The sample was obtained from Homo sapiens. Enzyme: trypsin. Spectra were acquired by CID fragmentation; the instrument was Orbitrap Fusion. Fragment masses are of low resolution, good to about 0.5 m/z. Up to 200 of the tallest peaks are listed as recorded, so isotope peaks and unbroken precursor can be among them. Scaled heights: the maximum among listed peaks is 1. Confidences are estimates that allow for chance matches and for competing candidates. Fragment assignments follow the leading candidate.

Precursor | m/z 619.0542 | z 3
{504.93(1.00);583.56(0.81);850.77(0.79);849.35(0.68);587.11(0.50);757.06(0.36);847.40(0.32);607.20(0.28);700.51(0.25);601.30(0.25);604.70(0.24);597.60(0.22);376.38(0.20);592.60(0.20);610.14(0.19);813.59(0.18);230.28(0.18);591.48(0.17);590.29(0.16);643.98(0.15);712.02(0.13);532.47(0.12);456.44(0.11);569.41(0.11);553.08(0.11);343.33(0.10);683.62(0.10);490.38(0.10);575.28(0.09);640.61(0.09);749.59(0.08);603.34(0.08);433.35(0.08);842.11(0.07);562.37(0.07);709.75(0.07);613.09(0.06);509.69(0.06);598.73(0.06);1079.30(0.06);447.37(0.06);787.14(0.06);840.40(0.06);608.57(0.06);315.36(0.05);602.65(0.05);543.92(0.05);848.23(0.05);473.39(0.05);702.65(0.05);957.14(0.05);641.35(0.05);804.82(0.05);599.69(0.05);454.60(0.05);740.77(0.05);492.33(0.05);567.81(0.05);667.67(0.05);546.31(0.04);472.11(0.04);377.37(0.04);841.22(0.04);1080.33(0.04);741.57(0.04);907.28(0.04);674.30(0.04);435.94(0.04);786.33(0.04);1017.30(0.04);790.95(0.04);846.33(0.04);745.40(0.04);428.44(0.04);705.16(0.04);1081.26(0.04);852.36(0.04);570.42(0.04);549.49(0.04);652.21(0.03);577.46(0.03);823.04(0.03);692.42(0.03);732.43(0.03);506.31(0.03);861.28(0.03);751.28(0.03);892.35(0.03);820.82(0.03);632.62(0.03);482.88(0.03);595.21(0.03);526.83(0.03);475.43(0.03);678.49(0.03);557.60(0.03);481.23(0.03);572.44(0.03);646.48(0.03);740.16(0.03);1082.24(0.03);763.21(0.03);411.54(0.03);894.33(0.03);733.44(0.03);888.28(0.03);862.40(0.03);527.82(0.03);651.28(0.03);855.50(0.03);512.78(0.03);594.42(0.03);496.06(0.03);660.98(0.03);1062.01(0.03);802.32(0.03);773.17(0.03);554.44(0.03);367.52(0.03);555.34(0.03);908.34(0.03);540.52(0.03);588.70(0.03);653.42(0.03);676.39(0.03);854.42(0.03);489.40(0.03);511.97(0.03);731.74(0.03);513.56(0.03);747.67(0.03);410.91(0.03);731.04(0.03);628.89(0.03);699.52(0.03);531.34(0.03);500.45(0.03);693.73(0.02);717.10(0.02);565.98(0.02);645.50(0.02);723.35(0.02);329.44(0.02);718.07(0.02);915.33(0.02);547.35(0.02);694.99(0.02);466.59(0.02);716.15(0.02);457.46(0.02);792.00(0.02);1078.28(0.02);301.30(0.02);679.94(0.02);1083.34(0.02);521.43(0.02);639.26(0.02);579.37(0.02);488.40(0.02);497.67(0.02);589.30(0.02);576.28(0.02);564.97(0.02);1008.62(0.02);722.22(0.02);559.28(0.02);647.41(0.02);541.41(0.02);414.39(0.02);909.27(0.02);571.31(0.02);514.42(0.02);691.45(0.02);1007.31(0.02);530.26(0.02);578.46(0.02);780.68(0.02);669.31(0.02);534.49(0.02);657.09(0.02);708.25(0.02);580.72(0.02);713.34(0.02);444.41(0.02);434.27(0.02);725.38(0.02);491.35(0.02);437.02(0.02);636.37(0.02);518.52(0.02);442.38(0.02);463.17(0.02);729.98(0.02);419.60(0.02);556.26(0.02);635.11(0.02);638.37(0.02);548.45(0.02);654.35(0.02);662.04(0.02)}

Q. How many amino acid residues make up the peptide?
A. 10 residues in total.

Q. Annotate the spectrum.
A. 376.38 = y1+ +K[TMT6plex], 504.93 = y5++, 643.98 = y7++ +YD, 700.51 = y8++ +L, 757.06 = y9++ +I, 343.33 = b1+ +[TMT6plex]-I, 456.44 = b2+ +I, 569.41 = b3+ +L, 847.40 = b5+ +YD, 553.08 = b8-H2O++, 377.37 = y1+ iso1, 457.46 = b2+ iso1, 570.42 = b3+ iso1, 848.23 = b5+ iso1

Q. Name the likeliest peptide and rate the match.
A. [TMT6plex]-IILYDTSSK[TMT6plex]K[TMT6plex] [0.99]

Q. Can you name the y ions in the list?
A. y1, y5, y7, y8 and y9.

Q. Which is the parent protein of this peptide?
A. Protein NEDD1 (NEDD1, Q8NHV4), residues 231 to 240.

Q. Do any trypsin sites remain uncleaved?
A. Cleavage was missed after K9, for a total of 1.

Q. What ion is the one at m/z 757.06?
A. The peak at m/z 757.06 is y9++: the last 9 residues (ILYDTSSKK), charge 2+.